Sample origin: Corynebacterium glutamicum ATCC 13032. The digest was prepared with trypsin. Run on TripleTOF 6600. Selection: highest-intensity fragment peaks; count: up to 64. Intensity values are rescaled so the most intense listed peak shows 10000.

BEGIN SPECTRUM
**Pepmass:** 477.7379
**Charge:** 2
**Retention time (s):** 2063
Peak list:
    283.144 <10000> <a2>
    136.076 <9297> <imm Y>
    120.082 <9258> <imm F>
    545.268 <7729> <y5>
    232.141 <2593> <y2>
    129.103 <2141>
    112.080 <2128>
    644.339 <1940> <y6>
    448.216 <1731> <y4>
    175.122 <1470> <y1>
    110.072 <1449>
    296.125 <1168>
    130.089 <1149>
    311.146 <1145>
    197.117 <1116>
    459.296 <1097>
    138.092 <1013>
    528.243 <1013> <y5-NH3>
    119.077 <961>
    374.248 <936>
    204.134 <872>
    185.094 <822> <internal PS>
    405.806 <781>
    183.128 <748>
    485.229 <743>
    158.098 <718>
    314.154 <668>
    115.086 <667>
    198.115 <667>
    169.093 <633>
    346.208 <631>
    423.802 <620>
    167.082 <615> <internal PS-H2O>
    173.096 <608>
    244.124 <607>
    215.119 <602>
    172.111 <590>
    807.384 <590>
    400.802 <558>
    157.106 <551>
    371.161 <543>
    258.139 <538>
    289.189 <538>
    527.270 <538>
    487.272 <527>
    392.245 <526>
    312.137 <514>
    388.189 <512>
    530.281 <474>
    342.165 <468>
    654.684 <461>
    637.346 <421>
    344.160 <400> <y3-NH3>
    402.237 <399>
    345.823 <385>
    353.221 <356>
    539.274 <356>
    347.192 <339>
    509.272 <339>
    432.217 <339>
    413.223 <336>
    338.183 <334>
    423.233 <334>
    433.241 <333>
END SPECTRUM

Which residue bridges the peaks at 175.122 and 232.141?
A difference of 57.019 is observed; it matches glycine (G), residue mass 57.021.

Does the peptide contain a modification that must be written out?
No, there is none to report.

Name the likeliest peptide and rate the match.
FYVPSEGR
Probability correct: 99%